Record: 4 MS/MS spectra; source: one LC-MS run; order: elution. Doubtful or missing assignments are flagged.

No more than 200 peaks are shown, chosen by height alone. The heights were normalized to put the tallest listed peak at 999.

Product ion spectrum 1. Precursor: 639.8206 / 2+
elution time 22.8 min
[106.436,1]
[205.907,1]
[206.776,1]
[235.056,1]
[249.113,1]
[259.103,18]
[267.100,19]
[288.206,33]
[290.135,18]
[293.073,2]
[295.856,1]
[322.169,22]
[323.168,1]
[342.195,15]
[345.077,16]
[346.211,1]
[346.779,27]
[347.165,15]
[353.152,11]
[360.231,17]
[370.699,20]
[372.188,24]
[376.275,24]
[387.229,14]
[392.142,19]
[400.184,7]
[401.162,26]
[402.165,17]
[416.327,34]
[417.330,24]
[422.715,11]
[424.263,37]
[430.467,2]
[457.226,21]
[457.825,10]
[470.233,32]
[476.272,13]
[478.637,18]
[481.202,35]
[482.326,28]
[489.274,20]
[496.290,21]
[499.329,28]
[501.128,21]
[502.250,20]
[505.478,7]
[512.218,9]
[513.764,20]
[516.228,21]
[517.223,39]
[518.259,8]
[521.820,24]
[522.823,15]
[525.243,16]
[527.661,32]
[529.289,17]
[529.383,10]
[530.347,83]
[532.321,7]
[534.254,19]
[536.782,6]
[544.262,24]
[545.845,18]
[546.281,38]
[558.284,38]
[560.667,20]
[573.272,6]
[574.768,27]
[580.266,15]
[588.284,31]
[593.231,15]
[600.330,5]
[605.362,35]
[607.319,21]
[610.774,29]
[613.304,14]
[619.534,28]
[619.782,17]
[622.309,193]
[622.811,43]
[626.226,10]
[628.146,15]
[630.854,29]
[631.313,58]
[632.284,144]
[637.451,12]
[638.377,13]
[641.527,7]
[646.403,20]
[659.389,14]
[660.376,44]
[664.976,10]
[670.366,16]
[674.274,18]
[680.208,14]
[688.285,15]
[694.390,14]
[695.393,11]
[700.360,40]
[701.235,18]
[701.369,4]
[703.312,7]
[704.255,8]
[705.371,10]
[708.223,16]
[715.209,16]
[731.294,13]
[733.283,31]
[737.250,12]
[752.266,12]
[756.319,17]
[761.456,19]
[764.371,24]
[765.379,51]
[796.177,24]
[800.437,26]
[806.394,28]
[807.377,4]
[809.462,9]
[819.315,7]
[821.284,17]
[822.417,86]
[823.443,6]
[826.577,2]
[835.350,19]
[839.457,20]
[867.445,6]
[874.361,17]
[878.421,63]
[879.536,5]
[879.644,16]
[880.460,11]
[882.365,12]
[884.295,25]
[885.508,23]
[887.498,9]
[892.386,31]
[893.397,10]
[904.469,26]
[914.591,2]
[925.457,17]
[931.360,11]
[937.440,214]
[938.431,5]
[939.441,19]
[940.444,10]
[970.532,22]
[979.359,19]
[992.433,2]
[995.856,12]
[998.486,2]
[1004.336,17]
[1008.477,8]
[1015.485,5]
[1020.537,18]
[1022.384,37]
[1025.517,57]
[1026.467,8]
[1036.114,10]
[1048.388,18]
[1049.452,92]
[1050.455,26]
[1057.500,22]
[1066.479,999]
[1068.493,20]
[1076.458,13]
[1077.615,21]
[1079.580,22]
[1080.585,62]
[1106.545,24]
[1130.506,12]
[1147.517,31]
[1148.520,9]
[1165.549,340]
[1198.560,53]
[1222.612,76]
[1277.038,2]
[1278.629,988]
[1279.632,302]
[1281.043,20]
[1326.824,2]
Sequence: LVEDM(+31.99)ENKIR (90%)
Peaks accounted for: 288.206 y2; 372.188 internal ENK; 457.226 b4; 530.347 y4; 544.262 b9-NH3^2; 574.768 y9-NH3^2; 631.313 p-NH3^2; 659.389 y5; 731.294 b6-H2O; 822.417 y6; 937.440 y7; 1049.452 y8-NH3; 1050.455 y8-NH3+i; 1066.479 y8; 1165.549 y9; 1278.629 p; 1279.632 p+i

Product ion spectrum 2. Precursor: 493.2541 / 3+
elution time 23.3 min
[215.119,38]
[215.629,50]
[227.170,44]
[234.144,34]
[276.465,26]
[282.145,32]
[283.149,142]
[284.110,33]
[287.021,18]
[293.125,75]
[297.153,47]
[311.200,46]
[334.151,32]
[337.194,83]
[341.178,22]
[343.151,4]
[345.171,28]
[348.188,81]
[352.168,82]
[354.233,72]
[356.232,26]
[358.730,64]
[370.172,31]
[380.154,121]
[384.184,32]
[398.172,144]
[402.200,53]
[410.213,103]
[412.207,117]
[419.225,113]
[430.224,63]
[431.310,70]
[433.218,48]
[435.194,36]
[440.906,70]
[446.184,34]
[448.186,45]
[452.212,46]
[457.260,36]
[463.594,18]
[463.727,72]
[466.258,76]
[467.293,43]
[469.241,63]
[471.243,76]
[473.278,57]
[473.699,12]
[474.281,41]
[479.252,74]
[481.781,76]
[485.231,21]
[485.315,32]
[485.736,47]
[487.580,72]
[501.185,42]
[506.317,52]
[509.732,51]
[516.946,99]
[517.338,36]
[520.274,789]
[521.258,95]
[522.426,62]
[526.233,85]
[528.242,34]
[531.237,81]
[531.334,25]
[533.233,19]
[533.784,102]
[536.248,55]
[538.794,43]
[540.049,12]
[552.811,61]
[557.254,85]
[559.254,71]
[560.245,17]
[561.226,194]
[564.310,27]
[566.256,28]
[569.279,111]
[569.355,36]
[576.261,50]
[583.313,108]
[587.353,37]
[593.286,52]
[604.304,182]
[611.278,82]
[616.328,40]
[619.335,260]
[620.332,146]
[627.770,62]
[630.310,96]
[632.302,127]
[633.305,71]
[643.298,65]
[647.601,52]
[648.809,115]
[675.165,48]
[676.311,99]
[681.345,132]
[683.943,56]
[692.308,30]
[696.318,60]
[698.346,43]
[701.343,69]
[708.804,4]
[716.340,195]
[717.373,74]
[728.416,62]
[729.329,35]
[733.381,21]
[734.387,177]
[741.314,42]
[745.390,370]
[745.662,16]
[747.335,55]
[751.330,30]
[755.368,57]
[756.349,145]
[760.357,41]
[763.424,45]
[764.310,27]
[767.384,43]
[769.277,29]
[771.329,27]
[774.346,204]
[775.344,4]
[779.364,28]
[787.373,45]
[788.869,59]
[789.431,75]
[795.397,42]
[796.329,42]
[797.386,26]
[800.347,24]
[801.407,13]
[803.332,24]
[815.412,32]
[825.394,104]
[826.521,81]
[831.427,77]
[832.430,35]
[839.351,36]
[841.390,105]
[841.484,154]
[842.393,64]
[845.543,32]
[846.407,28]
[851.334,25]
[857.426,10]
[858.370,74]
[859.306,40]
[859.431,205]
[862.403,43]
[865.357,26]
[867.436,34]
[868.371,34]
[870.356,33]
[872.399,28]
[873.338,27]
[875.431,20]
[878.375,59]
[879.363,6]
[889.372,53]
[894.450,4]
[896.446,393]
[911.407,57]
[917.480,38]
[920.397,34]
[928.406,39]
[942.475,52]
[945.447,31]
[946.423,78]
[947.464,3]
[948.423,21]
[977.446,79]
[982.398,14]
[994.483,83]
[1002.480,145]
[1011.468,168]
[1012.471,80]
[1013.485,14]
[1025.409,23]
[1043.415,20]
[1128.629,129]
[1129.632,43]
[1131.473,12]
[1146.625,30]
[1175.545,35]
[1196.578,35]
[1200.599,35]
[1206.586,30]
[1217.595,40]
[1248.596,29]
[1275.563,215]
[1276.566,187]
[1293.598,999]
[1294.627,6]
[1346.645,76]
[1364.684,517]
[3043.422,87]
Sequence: IVS(-18.01)GKDYNVTANSK (80%) or IVSGKD(-18.01)YNVTANSK (5%) or something unlisted (15%)
Peaks accounted for under the best match: 234.144 y2; 283.149 b6-NH3^2; 348.188 y3; 370.172 internal S(-18.01)GKD; 402.200 y4-NH3; 419.225 y4; 430.224 b8^2; 467.293 b5; 471.243 b9-NH3^2; 487.580 p-NH3^3; 520.274 y5; 564.310 b6-H2O; 619.335 y6; 733.381 y7; 745.390 b7; 859.431 b8; 896.446 y8; 1011.468 y9; 1012.471 y9+i; 1196.578 y11; 1248.596 y12-NH3; 1364.684 y13

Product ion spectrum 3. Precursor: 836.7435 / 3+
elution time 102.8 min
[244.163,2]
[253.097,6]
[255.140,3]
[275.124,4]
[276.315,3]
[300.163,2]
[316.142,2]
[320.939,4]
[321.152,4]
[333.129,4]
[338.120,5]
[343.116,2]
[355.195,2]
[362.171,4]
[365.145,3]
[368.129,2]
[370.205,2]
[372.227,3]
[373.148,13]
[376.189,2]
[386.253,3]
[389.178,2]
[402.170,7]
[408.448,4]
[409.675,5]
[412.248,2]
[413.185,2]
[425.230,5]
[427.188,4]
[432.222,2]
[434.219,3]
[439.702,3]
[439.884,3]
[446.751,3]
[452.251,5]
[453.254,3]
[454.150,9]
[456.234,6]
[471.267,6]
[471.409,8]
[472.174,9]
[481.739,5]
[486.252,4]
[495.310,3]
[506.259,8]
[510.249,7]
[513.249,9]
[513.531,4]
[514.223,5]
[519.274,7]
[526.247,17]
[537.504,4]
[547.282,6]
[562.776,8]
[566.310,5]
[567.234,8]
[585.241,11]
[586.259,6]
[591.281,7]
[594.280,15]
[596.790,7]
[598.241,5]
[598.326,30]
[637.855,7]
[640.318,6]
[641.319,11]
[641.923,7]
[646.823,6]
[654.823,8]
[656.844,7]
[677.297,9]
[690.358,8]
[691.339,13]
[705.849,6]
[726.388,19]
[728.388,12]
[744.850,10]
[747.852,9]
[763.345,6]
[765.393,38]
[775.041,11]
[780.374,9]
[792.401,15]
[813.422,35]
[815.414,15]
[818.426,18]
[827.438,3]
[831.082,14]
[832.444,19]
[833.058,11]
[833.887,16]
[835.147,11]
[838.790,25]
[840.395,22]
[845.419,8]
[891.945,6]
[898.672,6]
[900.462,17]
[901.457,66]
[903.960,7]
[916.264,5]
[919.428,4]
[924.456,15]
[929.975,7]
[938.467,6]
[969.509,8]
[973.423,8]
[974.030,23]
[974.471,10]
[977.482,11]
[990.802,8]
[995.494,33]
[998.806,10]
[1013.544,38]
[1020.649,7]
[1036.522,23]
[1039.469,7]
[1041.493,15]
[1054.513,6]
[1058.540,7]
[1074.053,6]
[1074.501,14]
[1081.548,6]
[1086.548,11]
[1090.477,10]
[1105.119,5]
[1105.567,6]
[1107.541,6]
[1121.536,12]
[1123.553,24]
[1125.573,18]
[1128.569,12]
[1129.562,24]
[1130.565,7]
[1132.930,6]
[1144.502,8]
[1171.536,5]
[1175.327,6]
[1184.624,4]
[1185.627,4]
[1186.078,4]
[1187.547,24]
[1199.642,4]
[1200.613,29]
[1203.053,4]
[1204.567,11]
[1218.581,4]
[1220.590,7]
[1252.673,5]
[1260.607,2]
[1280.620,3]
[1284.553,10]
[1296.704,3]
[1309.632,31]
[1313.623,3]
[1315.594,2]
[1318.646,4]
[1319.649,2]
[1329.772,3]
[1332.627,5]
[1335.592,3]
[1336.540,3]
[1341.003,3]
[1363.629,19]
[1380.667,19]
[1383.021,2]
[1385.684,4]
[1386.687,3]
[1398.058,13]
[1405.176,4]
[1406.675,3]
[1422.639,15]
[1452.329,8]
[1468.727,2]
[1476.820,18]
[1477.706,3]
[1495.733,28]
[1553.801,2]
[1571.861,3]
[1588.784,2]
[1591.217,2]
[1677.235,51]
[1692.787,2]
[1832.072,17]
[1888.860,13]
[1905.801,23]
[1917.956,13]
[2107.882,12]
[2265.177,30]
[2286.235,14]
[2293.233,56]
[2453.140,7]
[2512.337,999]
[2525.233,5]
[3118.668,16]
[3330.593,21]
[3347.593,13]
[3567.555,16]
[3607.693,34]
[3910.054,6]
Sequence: AVTLHDQ(+0.98)GTAQWADLSSQFYLR (40%) or something unlisted (60%)
Peaks accounted for: 244.163 a3; 355.195 y5-NH3^2; 598.326 y4; 726.388 y5; 813.422 y6; 831.082 p-NH3^3; 900.462 y7; 924.456 b9; 977.482 b10-H2O; 995.494 b10; 1013.544 y8; 1123.553 b11; 1128.569 y9; 1309.632 b12; 1363.629 b13-NH3; 1380.667 b13; 1385.684 y11; 1386.687 y11+i; 1477.706 b14-H2O; 1495.733 y12-H2O

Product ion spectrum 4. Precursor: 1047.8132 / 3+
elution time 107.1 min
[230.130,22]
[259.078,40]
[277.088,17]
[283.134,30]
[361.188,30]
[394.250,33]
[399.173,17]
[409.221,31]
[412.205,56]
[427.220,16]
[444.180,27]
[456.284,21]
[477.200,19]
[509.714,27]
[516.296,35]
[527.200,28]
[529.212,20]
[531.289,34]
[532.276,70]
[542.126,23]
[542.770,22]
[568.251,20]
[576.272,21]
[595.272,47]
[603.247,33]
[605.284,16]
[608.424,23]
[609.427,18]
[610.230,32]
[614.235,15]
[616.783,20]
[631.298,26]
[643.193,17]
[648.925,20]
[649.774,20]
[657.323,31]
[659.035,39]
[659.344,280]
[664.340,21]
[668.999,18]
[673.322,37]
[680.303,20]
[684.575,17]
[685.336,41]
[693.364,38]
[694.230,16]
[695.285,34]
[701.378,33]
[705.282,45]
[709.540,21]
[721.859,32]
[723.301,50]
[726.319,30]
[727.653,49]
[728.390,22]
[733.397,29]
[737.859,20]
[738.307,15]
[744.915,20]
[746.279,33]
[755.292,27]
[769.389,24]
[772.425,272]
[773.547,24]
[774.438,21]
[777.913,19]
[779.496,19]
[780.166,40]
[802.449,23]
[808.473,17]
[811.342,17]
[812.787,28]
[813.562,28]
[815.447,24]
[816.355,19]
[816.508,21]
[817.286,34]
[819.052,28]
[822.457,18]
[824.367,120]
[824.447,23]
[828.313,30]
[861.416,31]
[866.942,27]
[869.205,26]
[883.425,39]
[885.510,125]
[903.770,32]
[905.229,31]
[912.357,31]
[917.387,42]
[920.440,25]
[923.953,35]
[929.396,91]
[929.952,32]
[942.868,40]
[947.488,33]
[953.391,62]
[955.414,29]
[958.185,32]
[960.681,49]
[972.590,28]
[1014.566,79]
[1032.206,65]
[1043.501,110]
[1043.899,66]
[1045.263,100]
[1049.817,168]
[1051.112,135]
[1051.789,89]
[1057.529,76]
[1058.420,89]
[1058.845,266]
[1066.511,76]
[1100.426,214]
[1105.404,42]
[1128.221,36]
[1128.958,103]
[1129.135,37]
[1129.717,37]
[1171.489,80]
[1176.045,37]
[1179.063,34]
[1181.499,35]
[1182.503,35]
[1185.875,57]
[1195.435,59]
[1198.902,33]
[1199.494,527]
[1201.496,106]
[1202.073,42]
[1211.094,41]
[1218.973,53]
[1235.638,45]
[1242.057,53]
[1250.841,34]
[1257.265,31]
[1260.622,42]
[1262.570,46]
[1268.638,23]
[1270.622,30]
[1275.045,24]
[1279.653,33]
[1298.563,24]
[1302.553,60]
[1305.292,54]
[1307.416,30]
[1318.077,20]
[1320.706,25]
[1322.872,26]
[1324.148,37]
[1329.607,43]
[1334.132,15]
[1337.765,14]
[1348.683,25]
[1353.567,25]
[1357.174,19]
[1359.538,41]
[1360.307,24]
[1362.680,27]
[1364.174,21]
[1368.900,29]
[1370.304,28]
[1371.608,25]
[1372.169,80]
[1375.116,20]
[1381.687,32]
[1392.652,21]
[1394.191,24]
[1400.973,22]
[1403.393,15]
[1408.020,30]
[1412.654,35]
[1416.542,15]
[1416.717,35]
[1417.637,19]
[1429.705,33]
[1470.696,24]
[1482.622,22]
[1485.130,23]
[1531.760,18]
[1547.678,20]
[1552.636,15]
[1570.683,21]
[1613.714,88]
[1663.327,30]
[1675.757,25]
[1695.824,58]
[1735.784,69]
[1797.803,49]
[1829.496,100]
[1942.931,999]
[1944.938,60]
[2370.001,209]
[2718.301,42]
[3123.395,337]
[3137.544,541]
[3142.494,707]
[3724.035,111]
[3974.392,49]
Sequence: VMSEM(+31.99)LTEM(+15.99)VPGQEDSSDLELLQELNR (60%) or VM(+31.99)SEMLTEM(+15.99)VPGQEDSSDLELLQELNR (30%) or something unlisted (10%)
Peaks accounted for under the best match: 477.200 internal TEM(+15.99)V; 531.289 y4; 610.230 b5; 614.235 internal PGQEDS; 659.344 y5; 705.282 b6-H2O; 723.301 b6; 772.425 y6; 824.367 b7; 885.510 y7; 953.391 b8; 1014.566 y8; 1100.426 b9; 1181.499 b10-H2O; 1182.503 b10-H2O+i; 1199.494 b10; 1353.567 b12; 1412.654 y24^2; 1416.717 y12; 1417.637 b13-CH4SO; 1531.760 y13; 1942.931 y17; 2370.001 b21

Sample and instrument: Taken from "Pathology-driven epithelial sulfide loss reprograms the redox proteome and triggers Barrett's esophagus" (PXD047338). Taxonomy: Homo sapiens. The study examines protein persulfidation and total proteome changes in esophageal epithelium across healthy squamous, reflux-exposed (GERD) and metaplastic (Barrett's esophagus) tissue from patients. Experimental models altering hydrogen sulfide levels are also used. The digestion used trypsin. The measurements were made on timsTOF Pro 2.